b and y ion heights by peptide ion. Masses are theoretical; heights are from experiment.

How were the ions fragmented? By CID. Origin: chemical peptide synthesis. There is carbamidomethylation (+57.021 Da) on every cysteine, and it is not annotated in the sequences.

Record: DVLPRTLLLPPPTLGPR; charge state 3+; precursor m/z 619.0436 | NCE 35
175.119	1	y1
215.103	1	b2
272.166	1	y5++
272.172	1	y2
291.174	1	b5++
320.692	2	y6++
328.187	1	b3
329.193	1	y3
369.219	7	y7++
398.240	1	b7++
417.745	100	y8++
425.239	1	b4
442.277	1	y4
454.782	6	b8++
474.287	4	y9++
511.324	24	b9++
530.829	1	y10++
543.325	1	y5
559.850	7	b10++
581.341	1	b5
587.371	1	y11++
608.377	1	b11++
640.378	4	y6
682.388	1	b6
715.946	1	y13++
737.430	10	y7
763.969	1	b14++
764.472	7	y14++
792.480	1	b15++
795.472	1	b7
821.014	5	y15++
834.483	40	y8
841.006	1	b16++
870.548	1	y16++
908.556	11	b8
947.567	1	y9
1021.640	31	b9
1060.651	1	y10
1118.693	1	b10

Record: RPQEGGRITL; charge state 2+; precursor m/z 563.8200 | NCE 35
233.150	19	y2
254.161	24	b2
280.182	1	y5++
313.156	1	b6++
346.234	2	y3
382.220	36	b3
391.207	100	b7++
437.243	1	y8++
447.749	19	b8++
485.769	46	y9++
498.273	61	b9++
502.335	2	y4
511.262	50	b4
559.356	1	y5
568.284	3	b5
616.378	63	y6
625.305	16	b6
745.420	21	y7
781.406	3	b7
873.479	14	y8
894.490	1	b8
970.532	72	y9
995.538	1	b9

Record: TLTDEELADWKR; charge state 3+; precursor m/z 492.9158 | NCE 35
152.111	1	y2++
175.119	1	y1
215.139	7	b2
245.150	1	y3++
302.664	1	y4++
303.214	1	y2
316.187	1	b3
338.182	1	y5++
394.724	1	y6++
431.214	1	b4
459.246	1	y7++
489.293	1	y3
523.767	2	y8++
560.256	1	b5
581.280	4	y9++
604.320	1	y4
631.804	100	y10++
651.814	1	b11++
675.357	1	y5
688.346	2	y11++
689.299	1	b6
788.441	1	y6
873.420	1	b8
917.484	1	y7
988.447	1	b9
1046.526	1	y8

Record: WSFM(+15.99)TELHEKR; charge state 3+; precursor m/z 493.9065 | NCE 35
152.111	1	y2++
175.119	4	y1
216.632	1	y3++
274.119	9	b2
285.161	7	y4++
303.214	12	y2
341.703	19	y5++
406.225	6	y6++
421.187	1	b3
432.257	5	y3
456.749	26	y7++
524.732	1	b8++
530.266	16	y8++
568.222	1	b4
569.315	4	y4
589.253	10	b9++
603.800	69	y9++
647.316	100	y10++
653.300	8	b10++
669.270	1	b5
682.399	3	y5
798.313	2	b6
811.442	1	y6
911.397	1	b7
912.490	1	y7
1048.456	1	b8
1059.525	1	y8
1177.498	1	b9

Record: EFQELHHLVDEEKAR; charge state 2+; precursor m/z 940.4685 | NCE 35
277.118	2	b2
374.251	8	y3
405.177	1	b3
461.214	4	b7++
480.261	1	y8++
503.294	13	y4
534.219	6	b4
548.791	10	y9++
567.291	5	b9++
617.320	11	y10++
624.804	3	b10++
632.336	69	y5
647.304	7	b5
673.862	13	y11++
689.325	3	b11++
738.384	13	y12++
747.363	27	y6
753.847	7	b12++
784.362	31	b6
802.413	8	y13++
846.432	28	y7
853.413	7	b14++
921.421	43	b7
959.516	50	y8
1034.505	12	b8
1096.575	100	y9
1133.574	15	b9
1233.633	67	y10
1248.601	42	b10
1346.718	11	y11
1377.643	13	b11
1475.760	6	y12
1506.686	4	b12
1634.781	1	b13
1705.818	2	b14
1750.887	1	y14

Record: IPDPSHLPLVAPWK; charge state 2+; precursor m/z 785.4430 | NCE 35
326.171	7	b3
333.192	7	y2
405.747	1	y7++
423.224	1	b4
429.229	1	b8++
430.245	50	y3
462.289	1	y8++
485.771	1	b9++
501.282	37	y4
510.256	2	b5
530.819	12	y9++
535.306	1	b10++
570.824	3	b11++
574.335	3	y10++
600.350	7	y5
619.351	6	b12++
622.861	100	y11++
647.315	20	b6
680.375	40	y12++
712.390	4	b13++
713.434	2	y6
728.901	83	y13++
760.399	40	b7
810.487	93	y7
857.452	3	b8
923.571	26	y8
970.536	8	b9
1060.630	10	y9
1069.604	38	b10
1140.641	80	b11
1147.662	5	y10
1237.694	2	b12
1244.715	30	y11
1359.742	11	y12
1423.773	6	b13
1456.795	1	y13

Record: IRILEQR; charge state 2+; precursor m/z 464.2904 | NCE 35
175.119	8	y1
270.192	10	b2
273.156	1	y4++
303.178	92	y2
313.205	1	b5++
377.235	1	b6++
383.277	3	b3
407.748	4	y6++
432.220	5	y3
496.361	14	b4
545.304	10	y4
625.403	100	b5
658.388	28	y5
753.462	13	b6
814.489	1	y6

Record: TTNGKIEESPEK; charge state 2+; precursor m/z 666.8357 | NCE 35
203.103	3	b2
276.155	3	y2
308.177	1	b6++
317.146	2	b3
373.208	26	y3
374.167	10	b4
416.208	1	y7++
437.219	1	b8++
460.240	84	y4
480.256	3	y8++
502.262	25	b5
508.767	6	y9++
529.262	2	b10++
565.788	100	y10++
589.283	27	y5
593.783	6	b11++
615.346	19	b6
616.312	36	y11++
718.325	45	y6
744.389	16	b7
831.409	81	y7
873.431	56	b8
959.504	14	y8
960.463	30	b9
1016.526	27	y9
1057.516	4	b10
1130.569	20	y10
1186.559	16	b11
1231.616	1	y11

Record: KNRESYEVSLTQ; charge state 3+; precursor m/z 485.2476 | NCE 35
147.076	8	y1
200.127	1	b3++
243.145	1	b2
248.124	6	y2
264.648	1	b4++
308.164	1	b5++
361.208	1	y3
389.696	1	b6++
399.246	1	b3
448.240	1	y4
454.217	1	b7++
503.751	3	b8++
528.289	1	b4
547.267	3	b9++
547.309	3	y5
603.809	24	b10++
615.321	1	b5
654.333	100	b11++
663.320	1	y11++
676.351	1	y6
778.384	1	b6
839.415	1	y7
907.427	1	b7
1006.495	1	b8

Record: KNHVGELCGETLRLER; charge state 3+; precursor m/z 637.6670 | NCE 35
209.126	3	y3++
240.140	2	b4++
243.145	6	b2
287.177	1	y4++
304.162	3	y2
333.172	2	b6++
380.204	5	b3
389.714	1	b7++
394.243	7	y6++
417.246	8	y3
479.272	9	b4
487.275	6	y8++
498.240	1	b9++
536.294	4	b5
567.290	6	y9++
573.347	17	y4
613.285	2	b11++
623.832	17	y10++
665.337	2	b6
669.827	2	b12++
686.431	2	y5
688.354	9	y11++
716.864	100	y12++
766.398	59	y13++
778.421	1	b7
787.478	2	y6
804.420	5	b14++
834.928	85	y14++
868.941	11	b15++
891.949	28	y15++
916.521	1	y7
973.543	1	y8
995.473	1	b9
1124.515	1	b10
1246.657	1	y10